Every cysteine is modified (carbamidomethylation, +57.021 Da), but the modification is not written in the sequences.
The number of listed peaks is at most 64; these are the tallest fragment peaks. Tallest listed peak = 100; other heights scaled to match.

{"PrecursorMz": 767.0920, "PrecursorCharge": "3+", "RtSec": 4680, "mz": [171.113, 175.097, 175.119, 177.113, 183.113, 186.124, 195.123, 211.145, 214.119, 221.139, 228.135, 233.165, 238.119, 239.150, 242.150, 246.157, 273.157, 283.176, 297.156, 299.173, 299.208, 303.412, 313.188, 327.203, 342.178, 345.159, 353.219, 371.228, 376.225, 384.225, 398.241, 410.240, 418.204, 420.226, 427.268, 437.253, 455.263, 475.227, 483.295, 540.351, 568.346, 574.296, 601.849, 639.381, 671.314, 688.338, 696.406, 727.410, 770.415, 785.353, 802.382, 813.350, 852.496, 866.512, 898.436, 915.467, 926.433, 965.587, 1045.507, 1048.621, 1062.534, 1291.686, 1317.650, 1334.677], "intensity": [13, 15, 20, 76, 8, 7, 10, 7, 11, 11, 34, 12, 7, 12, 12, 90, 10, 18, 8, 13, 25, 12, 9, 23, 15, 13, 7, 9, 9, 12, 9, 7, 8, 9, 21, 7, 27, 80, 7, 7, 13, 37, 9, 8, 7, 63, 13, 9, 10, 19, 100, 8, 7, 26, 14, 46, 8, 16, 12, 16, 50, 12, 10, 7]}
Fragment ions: no assignments
Proposed peptide: unidentified
Neutral mass: 2298.254 Da

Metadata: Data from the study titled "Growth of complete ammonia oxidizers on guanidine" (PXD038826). The sample derives from Candidatus Nitrospira inopinata. Protease for the digest: trypsin. MS/MS on Q Exactive HF, fragmentation by HCD.